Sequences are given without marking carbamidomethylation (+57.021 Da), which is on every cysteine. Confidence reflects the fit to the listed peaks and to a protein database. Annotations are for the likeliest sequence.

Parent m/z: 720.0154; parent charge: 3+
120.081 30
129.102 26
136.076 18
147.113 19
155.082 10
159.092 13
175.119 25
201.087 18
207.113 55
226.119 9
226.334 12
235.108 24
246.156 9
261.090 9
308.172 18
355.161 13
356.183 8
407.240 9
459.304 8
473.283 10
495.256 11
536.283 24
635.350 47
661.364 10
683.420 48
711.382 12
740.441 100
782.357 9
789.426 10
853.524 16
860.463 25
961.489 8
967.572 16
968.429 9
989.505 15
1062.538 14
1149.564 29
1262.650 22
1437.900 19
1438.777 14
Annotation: y1 at 175.119, y4 at 459.304, y6 at 661.364, y8 at 961.489, y9 at 1062.538, y10 at 1149.564, y11 at 1262.650, b2 at 235.108, a2 at 207.113, immonium F at 120.081, immonium W at 159.092
ID: SFMESGGTVLSTNWSDVGKR (prob. 0.90)
Monoisotopic mass: 2157.0161 Da | Intensity explained: 30% | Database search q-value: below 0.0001 | Taxon: Rattus norvegicus
Probable second peptide in the scan: GIHVEVPGAEAENLGPLQVAR [z=3] - y2 at 246.156, b3 at 308.172, b4 at 407.240, y4 at 473.283, b5 at 536.283, b6 at 635.350, y6 at 683.420, y7 at 740.441, b8 at 789.426, y8 at 853.524, b9 at 860.463, y9 at 967.572, b10 at 989.505

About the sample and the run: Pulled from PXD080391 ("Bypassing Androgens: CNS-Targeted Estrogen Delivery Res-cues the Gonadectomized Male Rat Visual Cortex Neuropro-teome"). Origin (species): Rattus norvegicus. Sample conditions: strain: Brown Norway; material: visual cortex. Cleavage enzyme: trypsin. The peptides were measured on Orbitrap Exploris 480.